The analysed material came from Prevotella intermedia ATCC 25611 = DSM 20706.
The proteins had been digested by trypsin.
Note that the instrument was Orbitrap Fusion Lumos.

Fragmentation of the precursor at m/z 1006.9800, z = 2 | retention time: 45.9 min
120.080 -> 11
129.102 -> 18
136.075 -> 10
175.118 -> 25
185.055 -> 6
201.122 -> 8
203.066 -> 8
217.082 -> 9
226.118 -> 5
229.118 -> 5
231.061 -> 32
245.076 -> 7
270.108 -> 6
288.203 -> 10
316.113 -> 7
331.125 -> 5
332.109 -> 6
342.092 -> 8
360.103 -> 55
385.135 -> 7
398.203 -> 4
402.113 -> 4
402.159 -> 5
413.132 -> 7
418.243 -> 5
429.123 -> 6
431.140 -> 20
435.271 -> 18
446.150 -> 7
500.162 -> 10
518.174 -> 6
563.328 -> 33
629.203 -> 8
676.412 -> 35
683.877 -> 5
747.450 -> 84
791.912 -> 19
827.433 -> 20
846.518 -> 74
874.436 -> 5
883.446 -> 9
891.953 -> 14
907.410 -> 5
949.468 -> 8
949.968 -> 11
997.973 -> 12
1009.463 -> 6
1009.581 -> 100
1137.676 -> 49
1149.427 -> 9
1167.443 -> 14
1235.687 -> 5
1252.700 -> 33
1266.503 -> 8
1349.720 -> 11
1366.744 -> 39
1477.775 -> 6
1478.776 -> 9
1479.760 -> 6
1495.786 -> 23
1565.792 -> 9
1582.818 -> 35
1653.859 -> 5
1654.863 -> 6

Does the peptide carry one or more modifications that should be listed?
Nope.

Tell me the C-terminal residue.
R, that is, arginine.

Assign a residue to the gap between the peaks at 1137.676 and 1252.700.
That is a gap of 115.024, so it matches aspartate (D) (residue mass 115.027).

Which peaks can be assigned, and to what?
175.118 y1 +R, 288.203 y2 +L, 435.271 y3 +F, 563.328 y4 +Q, 676.412 y5 +L, 747.450 y6 +A, 846.518 y7 +V, 1009.581 y8 +Y, 1137.676 y9 +K, 1252.700 y10 +D, 1366.744 y11 +N, 683.877 y11++, 1495.786 y12 +E, 1582.818 y13 +S, 791.912 y13++, 1653.859 y14 +A, 827.433 y14++, 891.953 y15++ +E, 949.468 y16++ +D, 231.061 b2 +DD, 360.103 b3 +E, 431.140 b4 +A, 518.174 b5 +S, 1167.443 b10, 1266.503 b11 +V, 418.243 y3-NH3, 1235.687 y10-NH3, 1349.720 y11-NH3, 1477.775 y12-H2O, 1565.792 y13-NH3, 883.446 y15-NH3++, 342.092 b3-H2O, 413.132 b4-H2O, 500.162 b5-H2O, 629.203 b6-H2O, 1149.427 b10-H2O, 203.066 a2, 332.109 a3, 997.973 precursor-H2O++, 217.082 SE internal, 245.076 DE internal, 316.113 DEA internal, 331.125 SEN internal, 402.159 ASEN internal, 446.150 SEND internal, 120.080 immonium F, 136.075 immonium Y, 949.968 y16++ M+1, 1478.776 y12-H2O M+1, 1654.863 y14 M+1

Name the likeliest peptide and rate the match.
DDEASENDKYVALQFLR 0.99

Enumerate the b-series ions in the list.
b2, b3, b4, b5, b10 and b11.